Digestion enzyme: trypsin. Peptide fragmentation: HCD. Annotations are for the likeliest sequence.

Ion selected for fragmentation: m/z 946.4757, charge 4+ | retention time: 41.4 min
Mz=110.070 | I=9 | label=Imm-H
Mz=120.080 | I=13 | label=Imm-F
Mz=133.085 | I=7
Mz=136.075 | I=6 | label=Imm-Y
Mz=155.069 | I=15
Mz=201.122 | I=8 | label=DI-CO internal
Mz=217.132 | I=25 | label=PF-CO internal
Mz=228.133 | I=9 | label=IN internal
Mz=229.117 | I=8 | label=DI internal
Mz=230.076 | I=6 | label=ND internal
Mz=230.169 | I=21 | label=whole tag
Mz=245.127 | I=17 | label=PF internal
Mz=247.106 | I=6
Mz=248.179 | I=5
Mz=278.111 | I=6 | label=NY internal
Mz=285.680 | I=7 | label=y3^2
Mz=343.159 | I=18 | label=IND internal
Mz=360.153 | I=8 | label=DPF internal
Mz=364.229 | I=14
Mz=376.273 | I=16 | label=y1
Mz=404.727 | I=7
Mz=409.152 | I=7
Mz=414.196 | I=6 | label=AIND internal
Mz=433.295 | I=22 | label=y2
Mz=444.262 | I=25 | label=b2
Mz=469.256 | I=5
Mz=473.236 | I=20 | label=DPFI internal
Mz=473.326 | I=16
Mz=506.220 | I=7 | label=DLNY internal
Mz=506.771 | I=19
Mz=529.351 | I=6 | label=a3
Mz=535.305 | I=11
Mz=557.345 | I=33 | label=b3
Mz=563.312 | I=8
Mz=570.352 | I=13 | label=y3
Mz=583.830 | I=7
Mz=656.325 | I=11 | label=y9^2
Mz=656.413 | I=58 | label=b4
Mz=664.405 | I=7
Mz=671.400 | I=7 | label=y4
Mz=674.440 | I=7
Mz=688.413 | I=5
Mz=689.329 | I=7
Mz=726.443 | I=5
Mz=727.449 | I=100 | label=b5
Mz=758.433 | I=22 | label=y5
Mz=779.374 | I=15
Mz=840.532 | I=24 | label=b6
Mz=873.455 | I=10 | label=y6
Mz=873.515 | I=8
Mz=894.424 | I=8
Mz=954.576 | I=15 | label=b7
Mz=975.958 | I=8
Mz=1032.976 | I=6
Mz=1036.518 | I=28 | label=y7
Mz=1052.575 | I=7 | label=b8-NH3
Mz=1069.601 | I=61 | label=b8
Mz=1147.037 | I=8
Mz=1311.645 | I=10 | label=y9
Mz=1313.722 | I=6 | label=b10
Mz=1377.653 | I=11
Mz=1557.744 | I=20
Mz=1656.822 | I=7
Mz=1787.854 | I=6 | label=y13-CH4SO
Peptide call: (+229.16)-VDIVAINDPFIDLNYM(+15.99)VYMFQYDSTHGK(+229.16)
Match confidence: 45%
Other possibilities: (+229.16)-VDIVAINDPFIDLNYMVYM(+15.99)FQYDSTHGK(+229.16) (confidence 45%)
Positional isomers that this scan does not fully resolve.